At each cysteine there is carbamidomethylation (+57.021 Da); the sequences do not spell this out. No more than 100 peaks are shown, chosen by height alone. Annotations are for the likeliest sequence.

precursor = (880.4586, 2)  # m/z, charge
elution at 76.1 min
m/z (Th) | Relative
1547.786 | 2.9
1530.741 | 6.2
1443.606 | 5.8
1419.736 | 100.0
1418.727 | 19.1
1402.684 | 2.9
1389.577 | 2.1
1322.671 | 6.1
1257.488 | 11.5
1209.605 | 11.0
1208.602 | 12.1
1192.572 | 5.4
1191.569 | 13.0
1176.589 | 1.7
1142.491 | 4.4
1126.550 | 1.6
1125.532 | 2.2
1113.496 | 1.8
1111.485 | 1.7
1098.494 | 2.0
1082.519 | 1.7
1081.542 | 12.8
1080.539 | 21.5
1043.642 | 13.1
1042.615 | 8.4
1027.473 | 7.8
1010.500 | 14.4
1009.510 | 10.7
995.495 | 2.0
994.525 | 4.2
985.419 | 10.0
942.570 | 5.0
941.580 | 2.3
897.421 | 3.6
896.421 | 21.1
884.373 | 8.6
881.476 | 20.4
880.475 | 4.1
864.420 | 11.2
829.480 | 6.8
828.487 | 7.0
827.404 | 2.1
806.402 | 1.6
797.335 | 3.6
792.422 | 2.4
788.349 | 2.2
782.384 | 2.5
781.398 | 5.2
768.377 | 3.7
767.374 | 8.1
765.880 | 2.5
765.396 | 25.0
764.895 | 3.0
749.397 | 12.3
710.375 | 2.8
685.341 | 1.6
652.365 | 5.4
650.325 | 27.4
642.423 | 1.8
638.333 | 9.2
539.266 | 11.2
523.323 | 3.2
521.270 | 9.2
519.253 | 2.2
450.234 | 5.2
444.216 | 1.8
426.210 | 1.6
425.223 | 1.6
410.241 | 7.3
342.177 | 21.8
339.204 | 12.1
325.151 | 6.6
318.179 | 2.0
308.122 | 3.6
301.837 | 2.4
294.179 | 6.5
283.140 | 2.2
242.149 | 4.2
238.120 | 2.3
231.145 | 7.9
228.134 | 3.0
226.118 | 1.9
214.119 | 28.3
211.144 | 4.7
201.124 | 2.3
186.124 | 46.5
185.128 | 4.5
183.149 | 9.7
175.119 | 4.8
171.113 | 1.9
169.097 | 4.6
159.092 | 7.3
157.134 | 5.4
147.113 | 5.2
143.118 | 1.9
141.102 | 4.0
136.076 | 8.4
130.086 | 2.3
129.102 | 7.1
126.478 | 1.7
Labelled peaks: 147.11 (y1) | 294.18 (y2) | 425.22 (y3) | 539.27 (y4) | 638.33 (y5) | 767.37 (y6) | 896.42 (y7) | 1009.51 (y8) | 1080.54 (y9) | 1208.60 (y10) | 1418.73 (y12) | 214.12 (b2) | 342.18 (b3) | 129.10 (y1-H2O) | 130.09 (y1-NH3) | 1191.57 (y10-NH3) | 764.90 (y13-H2O++) | 765.40 (y13-NH3++) | 325.15 (b3-NH3) | 186.12 (a2) | 339.20 (int. QPI) | 410.24 (int. PIQA) | 523.32 (int. PIQAI) | 652.37 (int. PIQAIE) | 768.38 (y6 isotope) | 897.42 (y7 isotope) | 1081.54 (y9 isotope) | 1192.57 (y10-NH3 isotope) | 1209.61 (y10 isotope)
Suggested sequence: NVQPIQAIEEVNMFK
Conf.: firm
Close rivals: none
Molecular formula: C78H126N20O24S; Matched intensity: 43%; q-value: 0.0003; From protein: Nascent polypeptide-associated complex subunit beta (SMACR_02877, A0A8S8ZTW5); Residues: 54-68; Species: Sordaria macrospora; Stretches of unproven order: N1-V2, P4-I5

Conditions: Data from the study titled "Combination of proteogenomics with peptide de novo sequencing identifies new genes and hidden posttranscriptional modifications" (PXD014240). Material from Sordaria macrospora was analysed. The sample: strain: R19027 (wild type); genotype: wild type; genome: PRJNA391581; material: mycelium; time: 7 days; medium: BMM liquid medium; method: trypsin digestion, pH 8. Proteolysis was carried out with trypsin.